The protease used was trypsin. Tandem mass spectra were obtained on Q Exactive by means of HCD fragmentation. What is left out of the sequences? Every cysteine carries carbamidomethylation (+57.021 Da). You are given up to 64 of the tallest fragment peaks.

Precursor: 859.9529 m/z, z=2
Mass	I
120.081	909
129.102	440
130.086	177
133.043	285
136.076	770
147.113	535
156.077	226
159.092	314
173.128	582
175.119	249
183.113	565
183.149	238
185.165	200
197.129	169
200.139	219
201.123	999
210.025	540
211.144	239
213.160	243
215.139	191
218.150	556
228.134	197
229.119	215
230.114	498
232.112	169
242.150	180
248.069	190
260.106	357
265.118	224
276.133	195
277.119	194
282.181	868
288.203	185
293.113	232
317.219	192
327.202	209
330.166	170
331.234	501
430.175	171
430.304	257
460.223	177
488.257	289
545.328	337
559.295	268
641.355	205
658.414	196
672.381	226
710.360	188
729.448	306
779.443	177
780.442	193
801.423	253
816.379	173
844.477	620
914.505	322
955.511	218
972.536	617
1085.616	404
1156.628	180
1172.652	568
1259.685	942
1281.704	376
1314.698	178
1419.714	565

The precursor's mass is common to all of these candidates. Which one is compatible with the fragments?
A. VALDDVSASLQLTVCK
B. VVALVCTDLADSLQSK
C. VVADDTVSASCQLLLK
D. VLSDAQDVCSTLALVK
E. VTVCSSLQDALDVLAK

Result: E, VTVCSSLQDALDVLAK. The matched b and y ions number 1 for A, 1 for B, 1 for C, 5 for D and 16 for E.

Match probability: 99%
Interpreted peaks: 129.102 y1-H2O | 130.086 y1-NH3 | 133.043 Imm-C(cam) | 147.113 y1 | 173.128 a2 | 183.113 b2-H2O | 185.165 int(VL-CO) | 200.139 y2-H2O | 201.123 b2 | 213.160 int(VL) | 218.150 y2 | 229.119 int(LD) | 232.112 int(VC-CO) | 242.150 int(LQ) | 248.069 int(CS) | 260.106 int(VC) | 282.181 b3-H2O | 331.234 y3 | 430.304 y4 | 460.223 b4 | 545.328 y5 | 658.414 y6 | 710.360 y13^2+ | 729.448 y7 | 844.477 y8 | 955.511 y9-NH3 | 972.536 y9 | 1085.616 y10 | 1172.652 y11 | 1259.685 y12 | 1419.714 y13